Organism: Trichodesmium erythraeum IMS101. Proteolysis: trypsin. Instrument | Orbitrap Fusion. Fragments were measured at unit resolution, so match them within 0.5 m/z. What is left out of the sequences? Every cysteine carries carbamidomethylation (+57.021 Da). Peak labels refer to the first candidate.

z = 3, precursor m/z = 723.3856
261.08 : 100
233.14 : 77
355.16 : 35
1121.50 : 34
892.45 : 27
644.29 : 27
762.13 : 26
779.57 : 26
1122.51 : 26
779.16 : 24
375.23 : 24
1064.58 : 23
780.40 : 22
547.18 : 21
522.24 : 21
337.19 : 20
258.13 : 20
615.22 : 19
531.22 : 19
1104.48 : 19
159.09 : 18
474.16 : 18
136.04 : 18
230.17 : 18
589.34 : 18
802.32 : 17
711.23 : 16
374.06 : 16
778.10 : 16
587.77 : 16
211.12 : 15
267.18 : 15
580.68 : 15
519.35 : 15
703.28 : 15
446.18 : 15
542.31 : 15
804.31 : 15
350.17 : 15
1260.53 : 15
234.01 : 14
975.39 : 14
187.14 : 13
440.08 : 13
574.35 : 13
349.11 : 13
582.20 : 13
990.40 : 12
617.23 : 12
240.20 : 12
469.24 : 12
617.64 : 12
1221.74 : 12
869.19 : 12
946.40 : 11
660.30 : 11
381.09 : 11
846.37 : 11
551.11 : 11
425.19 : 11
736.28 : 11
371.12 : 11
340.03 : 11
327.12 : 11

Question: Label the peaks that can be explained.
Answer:
y3 375.23
y4 522.24
y6 779.16
y7 892.45
y9 1064.58
y10 1121.50
b2 261.08
b3 374.06
b5 542.31
b10 1104.48
y2-H2O 258.13
a2 233.14
imm Y 136.04
imm W 159.09
y10 iso1 1122.51

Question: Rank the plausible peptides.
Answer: FLLPAWYGVGTALQEFVEK (0.99)

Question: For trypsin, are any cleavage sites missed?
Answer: Zero missed sites.

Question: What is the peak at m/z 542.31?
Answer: The peak at m/z 542.31 is the ion b5, which here means the first 5 residues (FLLPA), charge 1+.

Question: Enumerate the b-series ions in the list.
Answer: b2, b3, b5 and b10.

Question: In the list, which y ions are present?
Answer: y3, y4, y6, y7, y9 and y10.